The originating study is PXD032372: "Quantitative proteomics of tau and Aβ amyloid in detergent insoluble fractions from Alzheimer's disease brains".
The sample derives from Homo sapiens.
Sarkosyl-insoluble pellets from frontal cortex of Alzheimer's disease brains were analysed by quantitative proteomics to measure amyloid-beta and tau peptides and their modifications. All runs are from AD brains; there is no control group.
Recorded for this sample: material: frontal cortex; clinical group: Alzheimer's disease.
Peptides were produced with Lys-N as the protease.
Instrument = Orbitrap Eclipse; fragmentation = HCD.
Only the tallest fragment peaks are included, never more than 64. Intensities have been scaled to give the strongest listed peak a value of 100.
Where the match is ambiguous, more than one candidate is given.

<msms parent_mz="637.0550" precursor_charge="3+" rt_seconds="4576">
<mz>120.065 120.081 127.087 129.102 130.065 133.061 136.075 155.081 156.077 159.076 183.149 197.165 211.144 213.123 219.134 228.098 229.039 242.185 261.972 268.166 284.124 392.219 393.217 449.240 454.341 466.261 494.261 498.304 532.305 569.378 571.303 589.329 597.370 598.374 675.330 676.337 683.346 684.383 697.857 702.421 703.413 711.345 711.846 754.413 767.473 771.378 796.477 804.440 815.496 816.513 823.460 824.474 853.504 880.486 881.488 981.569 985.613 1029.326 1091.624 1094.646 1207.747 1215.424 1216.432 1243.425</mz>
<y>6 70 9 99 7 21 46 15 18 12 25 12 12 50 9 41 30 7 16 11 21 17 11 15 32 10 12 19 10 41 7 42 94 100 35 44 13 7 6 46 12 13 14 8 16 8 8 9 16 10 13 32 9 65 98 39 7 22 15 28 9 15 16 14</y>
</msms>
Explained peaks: y2 at 219.13; y6 at 532.31; y7 at 589.33; y8 at 702.42; y9 at 815.50; y11 at 985.61; b2 at 242.19; b4 at 454.34; b8 at 853.50; b10 at 981.57; b11 at 1094.65; b12 at 1207.75
First choice: KIIVPNSTAGLIIGKGGATV
Chance of being right: 50%
Also possible: KLIVPNSTAGLIIGKGGATV [50%]
The I/L forms fit the peaks equally well.